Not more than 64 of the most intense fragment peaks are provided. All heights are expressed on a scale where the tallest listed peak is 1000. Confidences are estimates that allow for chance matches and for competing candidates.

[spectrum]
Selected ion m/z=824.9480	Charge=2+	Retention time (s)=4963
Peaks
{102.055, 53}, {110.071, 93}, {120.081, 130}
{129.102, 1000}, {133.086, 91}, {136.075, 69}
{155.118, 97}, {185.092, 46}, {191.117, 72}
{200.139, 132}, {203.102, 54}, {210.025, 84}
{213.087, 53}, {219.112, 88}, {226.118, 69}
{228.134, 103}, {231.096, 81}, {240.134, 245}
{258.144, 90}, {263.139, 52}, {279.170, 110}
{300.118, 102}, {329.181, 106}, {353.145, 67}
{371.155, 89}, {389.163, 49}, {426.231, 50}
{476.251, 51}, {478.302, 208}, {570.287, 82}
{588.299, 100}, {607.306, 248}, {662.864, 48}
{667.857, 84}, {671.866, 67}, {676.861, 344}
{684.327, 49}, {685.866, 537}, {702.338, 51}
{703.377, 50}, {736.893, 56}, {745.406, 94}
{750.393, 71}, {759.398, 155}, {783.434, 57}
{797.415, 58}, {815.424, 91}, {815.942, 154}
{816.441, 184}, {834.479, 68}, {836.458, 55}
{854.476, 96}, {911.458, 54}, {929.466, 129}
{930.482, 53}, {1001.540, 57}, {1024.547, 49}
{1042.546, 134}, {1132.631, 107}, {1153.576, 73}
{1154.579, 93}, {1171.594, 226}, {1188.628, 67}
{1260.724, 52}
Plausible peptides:
* ETSAKANINIEKAFL [99%]
Modified residues: none; Elemental formula: C73H121N19O24; Precursor mass error: -1.1 ppm; Bonds covered: 11 of 14; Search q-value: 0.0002; From protein: Ras-related protein Rab-10 (RAB10, P61026); Residues: 150-164; Taxon: Homo sapiens; Order not fixed by the main ion series: E1-T2, S3-A4, K12-A13
Marked peaks: 102.055: a1, 120.081: immonium F, 191.117: AF-CO internal, 200.139: AK internal, 203.102: a2, 213.087: b2-H2O, 219.112: AF internal, 228.134: NI internal, 231.096: b2, 240.134: EK-H2O internal, 258.144: EK internal, 279.170: y2, 300.118: b3-H2O, 329.181: EKA internal, 371.155: b4-H2O, 389.163: b4, 476.251: EKAF internal, 478.302: y4, 570.287: b6-H2O, 588.299: b6, 676.861: b13-H2O++, 684.327: b7-H2O, 685.866: b13++, 702.338: b7, 750.393: b14-H2O++, 759.398: b14++, 797.415: b8-H2O, 815.424: b8, 815.942: prec-H2O++, 816.441: prec-NH3++, 834.479: y7, 911.458: b9-H2O, 929.466: b9, 1024.547: b10-H2O, 1042.546: b10, 1132.631: y10, 1153.576: b11-H2O, 1154.579: b11-NH3, 1171.594: b11, 1260.724: y11

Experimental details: Source organism: Homo sapiens. Sarkosyl-insoluble filaments were extracted from cortex of individuals with FTLD-TDP Type C and analysed by chymotryptic peptide mass spectrometry. The aim was to identify the proteins that make up the filaments, including ANXA11 together with TDP-43. Runs are STAGE-tip peptide fractions from two individuals. Sample details: material: prefrontal cortex, sarkosyl-insoluble filament extract; clinical group: FTLD-TDP type C; extract: sarkosyl-insoluble, chymotrypsin digest; fraction: 4. The proteins had been digested by chymotrypsin. For these measurements the instrument was Q Exactive Plus and fragmentation was done by HCD.